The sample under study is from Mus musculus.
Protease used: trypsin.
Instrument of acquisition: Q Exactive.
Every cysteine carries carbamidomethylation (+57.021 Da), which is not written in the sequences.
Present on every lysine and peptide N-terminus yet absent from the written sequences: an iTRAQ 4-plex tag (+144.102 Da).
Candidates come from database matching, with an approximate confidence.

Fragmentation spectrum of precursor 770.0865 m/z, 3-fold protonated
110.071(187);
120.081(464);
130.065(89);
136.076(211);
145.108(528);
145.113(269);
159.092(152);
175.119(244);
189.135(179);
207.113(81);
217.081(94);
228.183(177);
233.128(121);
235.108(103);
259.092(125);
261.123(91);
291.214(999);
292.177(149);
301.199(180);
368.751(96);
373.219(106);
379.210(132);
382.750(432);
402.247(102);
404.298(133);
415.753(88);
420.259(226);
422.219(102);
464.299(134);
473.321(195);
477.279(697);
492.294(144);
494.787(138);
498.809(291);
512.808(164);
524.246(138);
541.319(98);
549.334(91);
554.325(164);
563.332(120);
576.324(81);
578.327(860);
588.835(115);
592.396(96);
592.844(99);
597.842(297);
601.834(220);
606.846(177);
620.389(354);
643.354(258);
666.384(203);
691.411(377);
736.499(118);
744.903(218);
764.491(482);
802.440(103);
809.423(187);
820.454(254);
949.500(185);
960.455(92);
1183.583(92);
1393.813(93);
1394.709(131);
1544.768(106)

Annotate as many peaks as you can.
291.214,y1
420.259,y2
477.279,y3
578.327,y4
691.411,y5
820.454,y6
949.500,y7
1544.768,y12
292.177,b1
379.210,b2
492.294,b3
764.491,b4
382.750,b4 2+
512.808,b6 2+
563.332,b7 2+
606.846,b8 2+
744.903,b10 2+
809.423,b11 2+
402.247,y2-H2O
802.440,y6-H2O
554.325,b7-H2O 2+
597.842,b8-H2O 2+
464.299,a3
736.499,a4
207.113,SF-CO internal
233.128,PY-CO internal
235.108,SF internal
259.092,EE internal
261.123,PY internal
473.321,SLK internal
120.081,imm. F
136.076,imm. Y
145.108,intact tag

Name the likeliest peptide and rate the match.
{"FSLKPYTSFEELTGEK": "very high"}

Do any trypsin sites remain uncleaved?
It has none.

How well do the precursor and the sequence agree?
Calc. m/z 770.0861, error +0.6 ppm.